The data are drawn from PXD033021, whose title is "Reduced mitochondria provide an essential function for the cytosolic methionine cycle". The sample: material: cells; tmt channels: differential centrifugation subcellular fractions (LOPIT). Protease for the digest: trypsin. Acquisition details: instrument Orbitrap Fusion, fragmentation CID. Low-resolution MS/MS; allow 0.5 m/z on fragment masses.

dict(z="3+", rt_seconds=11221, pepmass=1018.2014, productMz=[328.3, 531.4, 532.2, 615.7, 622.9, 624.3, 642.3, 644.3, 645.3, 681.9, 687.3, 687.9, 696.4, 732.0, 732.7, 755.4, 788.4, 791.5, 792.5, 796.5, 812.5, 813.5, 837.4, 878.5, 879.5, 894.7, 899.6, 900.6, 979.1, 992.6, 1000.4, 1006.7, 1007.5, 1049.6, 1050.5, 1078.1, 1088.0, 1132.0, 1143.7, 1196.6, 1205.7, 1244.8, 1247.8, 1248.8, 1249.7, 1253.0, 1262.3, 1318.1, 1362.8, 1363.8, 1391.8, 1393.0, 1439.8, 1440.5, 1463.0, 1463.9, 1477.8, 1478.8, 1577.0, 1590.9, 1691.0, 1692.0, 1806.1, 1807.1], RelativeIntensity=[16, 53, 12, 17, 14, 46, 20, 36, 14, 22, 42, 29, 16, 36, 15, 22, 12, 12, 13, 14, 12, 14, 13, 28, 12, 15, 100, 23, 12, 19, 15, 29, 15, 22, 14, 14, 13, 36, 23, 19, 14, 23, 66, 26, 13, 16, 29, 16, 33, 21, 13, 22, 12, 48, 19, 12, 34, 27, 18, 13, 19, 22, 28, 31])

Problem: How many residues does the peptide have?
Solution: A total of 26 residues.

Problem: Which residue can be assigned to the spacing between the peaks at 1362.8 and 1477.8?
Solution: The gap amounts to 115.0; the matching residue is aspartate (D) at residue mass 115.0.

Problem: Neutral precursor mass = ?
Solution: M = (m/z − 1.00728) × 3 = 3051.582 Da.

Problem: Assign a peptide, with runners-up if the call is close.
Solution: (+229.16)-GLLELGSPFTFALDDPTGNSFIENLR
How sure: 99%

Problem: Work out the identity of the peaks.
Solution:
y4	531.4
y5	644.3
y6	791.5
y7	878.5
y8	992.6
y9	1049.6
y11	1247.8
y12	1362.8
y12++	681.9
y13	1477.8
y14	1590.9
b5	755.4
b6	812.5
b7	899.6
b9	1143.7
b10	1244.8
b11	1391.8
b12	1463.0
b12++	732.0
b14	1691.0
b15	1806.1
b19++	1088.0
b20++	1132.0
b25++	1439.8
b15-H2O++	894.7
b22-H2O++	1253.0
y11++ or b4-H2O	624.3
y4 isotope	532.2
y5 isotope	645.3
y7 isotope	879.5
b7 isotope	900.6
y9 isotope	1050.5
y11 isotope	1248.8
y12 isotope	1363.8
b12 isotope	1463.9
y13 isotope	1478.8
b14 isotope	1692.0
b15 isotope	1807.1

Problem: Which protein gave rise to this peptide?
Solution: Zinc finger protein ZPR1 (PAPYR_5223, A0ABQ8UQF1), residues 196 to 221.